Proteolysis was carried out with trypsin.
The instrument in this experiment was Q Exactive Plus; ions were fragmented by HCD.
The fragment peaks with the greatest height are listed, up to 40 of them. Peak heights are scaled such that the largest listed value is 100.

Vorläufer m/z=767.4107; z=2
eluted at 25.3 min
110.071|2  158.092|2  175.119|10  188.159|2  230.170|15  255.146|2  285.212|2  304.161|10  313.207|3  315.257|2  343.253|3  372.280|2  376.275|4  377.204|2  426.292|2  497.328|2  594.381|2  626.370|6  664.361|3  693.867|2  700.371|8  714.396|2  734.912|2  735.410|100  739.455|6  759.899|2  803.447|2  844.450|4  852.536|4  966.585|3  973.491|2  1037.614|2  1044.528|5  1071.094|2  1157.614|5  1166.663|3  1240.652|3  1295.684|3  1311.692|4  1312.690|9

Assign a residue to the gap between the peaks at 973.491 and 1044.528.
For a gap of 71.037, the match is alanine (A), with residue mass 71.037.

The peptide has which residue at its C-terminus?
Arginine, symbol R.

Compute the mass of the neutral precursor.
1532.807 Da, calculated as (m/z − 1.00728) × 2.

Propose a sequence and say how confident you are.
#1 [+229.1629]-M[+15.9949]LAELINAEER - 99%

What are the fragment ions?
175.119 y1 | 304.161 y2 | 844.450 y7 | 973.491 y8 | 1044.528 y9 | 1157.614 y10 | 377.204 b1 | 803.447 b5 | 158.092 y1-NH3 | 426.292 b2-CH4SO | 497.328 b3-CH4SO | 626.370 b4-CH4SO | 739.455 b5-CH4SO | 852.536 b6-CH4SO | 966.585 b7-CH4SO | 1037.614 b8-CH4SO | 1166.663 b9-CH4SO | 735.410 prec-CH4SO++ | 230.170 whole tag

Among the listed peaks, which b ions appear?
b1 and b5.

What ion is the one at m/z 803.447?
The ion b5 gives the peak at m/z 803.447; it corresponds to the first 5 residues (MLAEL), charge 1+.

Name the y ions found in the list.
y1, y2, y7, y8, y9 and y10.

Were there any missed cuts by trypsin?
None were missed.